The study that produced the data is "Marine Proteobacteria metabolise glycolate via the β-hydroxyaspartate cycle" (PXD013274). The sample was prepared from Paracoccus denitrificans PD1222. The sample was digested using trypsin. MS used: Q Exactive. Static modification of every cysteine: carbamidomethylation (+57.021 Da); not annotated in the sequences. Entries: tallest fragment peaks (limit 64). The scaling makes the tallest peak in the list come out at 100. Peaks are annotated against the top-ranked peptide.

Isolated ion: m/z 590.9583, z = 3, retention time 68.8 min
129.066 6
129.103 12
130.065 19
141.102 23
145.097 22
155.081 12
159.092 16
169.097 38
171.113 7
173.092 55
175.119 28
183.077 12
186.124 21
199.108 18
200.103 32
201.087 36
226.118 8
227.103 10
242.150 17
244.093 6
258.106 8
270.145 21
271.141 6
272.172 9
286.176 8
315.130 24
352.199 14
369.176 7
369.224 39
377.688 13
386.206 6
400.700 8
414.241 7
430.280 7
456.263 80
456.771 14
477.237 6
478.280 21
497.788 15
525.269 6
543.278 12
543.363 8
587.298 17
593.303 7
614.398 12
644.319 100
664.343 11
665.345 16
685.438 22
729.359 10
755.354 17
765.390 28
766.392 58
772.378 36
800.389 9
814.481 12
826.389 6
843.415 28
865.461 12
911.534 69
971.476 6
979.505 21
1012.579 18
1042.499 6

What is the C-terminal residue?
That is arginine (R).

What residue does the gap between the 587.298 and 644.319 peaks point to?
Observed 57.021, residue mass 57.021, matched to glycine (G).

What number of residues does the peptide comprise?
16 residues long.

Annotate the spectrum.
145.097 is a2, 155.081 is b2-H2O, 159.092 is imm(W), 173.092 is b2, 175.119 is y1, 200.103 is int(AQ), 242.150 is int(LQ), 271.141 is int(AQA), 272.172 is y2, 286.176 is b3, 352.199 is y3-NH3, 369.224 is y3, 377.688 is y7-H2O++, 477.237 is y9-H2O++, 525.269 is b5-H2O, 543.278 is b5, 587.298 is y5, 644.319 is y6, 729.359 is b6, 755.354 is y7-NH3, 772.378 is y7, 800.389 is b7, 826.389 is y8-NH3, 843.415 is y8, 971.476 is y9

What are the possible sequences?
TALQEWAQAQGMSPPR (very high, 99%)
Probable second peptide in the scan: APTPEAALAAIR, charge 2, m/z 590.84; its peaks: 169.097 is b2, 270.145 is b3, 430.280 is y4, 543.363 is y5, 614.398 is y6, 685.438 is y7, 814.481 is y8, 911.534 is y9, 1012.579 is y10